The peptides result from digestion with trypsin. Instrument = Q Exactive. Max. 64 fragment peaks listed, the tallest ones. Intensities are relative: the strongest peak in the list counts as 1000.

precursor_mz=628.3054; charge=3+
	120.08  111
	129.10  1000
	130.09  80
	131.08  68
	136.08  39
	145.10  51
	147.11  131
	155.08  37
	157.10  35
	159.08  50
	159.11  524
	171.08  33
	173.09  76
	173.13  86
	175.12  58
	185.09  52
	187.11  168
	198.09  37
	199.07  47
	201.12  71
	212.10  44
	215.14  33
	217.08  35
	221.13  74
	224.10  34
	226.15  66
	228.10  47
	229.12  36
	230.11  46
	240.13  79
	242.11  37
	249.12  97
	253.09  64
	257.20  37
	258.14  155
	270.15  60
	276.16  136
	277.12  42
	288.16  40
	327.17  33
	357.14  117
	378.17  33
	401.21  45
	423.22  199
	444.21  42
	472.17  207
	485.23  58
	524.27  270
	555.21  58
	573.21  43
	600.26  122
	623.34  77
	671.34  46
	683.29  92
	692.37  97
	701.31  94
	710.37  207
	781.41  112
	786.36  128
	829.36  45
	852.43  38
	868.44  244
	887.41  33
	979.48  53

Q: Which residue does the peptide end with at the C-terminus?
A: K, lysine.

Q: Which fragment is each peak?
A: y1 +K 147.11, y2 +E 276.16, y3 +F 423.22, y4 +T 524.27, y5 +V 623.34, y6 +S 710.37, y7 +A 781.41, y8 +S 868.44, b2 +SV 187.11, b8 786.36, b9 +T 887.41, b9++ 444.21, y1-H2O 129.10, y1-NH3 130.09, y2-H2O 258.14, y6-H2O 692.37, y9-NH3 979.48, b6-NH3++ 270.15, b7-H2O++ 327.17, a2 159.11, int. PS-CO 157.10, int. VT-CO 173.13, int. PS 185.09, int. DT-H2O 199.07, int. VT 201.12, int. TQ-H2O 212.10, int. DT 217.08, int. TF-CO 221.13, int. PSG-H2O 224.10, int. KP 226.15, int. TQ 230.11, int. PSG 242.11, int. TF 249.12, int. FE 277.12, int. SVT 288.16, int. PSGD 357.14, int. TFE 378.17, int. PSGDD 472.17, int. PSGDDT 573.21, imm F 120.08

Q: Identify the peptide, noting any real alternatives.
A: SVKPSGDDTQSASVTFEK
ID confidence: near certain, 99%